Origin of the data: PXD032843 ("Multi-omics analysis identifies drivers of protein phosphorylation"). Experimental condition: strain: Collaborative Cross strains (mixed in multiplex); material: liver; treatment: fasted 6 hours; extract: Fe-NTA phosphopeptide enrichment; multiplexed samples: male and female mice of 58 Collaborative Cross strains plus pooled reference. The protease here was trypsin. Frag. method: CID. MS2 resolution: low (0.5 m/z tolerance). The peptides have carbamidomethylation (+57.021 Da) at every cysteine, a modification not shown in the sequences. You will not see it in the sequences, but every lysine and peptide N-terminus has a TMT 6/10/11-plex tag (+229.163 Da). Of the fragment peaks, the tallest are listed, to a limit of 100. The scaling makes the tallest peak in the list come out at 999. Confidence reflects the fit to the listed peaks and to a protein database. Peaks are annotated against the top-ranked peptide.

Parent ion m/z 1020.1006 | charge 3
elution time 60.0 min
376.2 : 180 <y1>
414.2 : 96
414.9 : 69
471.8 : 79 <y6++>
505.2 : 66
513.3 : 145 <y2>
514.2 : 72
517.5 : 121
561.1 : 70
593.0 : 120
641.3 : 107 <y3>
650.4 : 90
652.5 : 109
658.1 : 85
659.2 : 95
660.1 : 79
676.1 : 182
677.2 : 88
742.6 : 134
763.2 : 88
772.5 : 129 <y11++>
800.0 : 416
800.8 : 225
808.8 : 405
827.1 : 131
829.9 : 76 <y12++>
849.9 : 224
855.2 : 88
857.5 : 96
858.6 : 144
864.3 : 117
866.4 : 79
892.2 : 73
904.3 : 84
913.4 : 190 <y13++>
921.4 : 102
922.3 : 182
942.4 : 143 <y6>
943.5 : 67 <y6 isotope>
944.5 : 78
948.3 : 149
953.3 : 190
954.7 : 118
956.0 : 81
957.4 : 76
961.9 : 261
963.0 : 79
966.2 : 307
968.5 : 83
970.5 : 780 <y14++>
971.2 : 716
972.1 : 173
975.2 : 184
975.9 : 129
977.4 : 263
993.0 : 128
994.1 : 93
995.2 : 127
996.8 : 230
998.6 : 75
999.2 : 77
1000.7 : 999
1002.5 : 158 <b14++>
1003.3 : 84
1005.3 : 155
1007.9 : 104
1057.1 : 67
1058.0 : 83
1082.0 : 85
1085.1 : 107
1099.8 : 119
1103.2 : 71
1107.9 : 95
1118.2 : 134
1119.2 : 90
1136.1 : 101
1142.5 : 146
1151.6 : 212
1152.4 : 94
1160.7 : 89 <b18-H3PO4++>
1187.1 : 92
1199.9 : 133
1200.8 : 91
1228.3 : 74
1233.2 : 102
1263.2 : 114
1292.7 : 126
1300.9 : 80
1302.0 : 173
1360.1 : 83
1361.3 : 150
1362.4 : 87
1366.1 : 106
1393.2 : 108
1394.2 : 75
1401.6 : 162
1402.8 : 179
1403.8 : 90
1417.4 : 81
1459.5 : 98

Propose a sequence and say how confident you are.
LQNCEDEDS[+79.9663]DEDDELDSVQHK 0.99

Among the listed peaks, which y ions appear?
y1, y2, y3, y6, y11, y12, y13 and y14.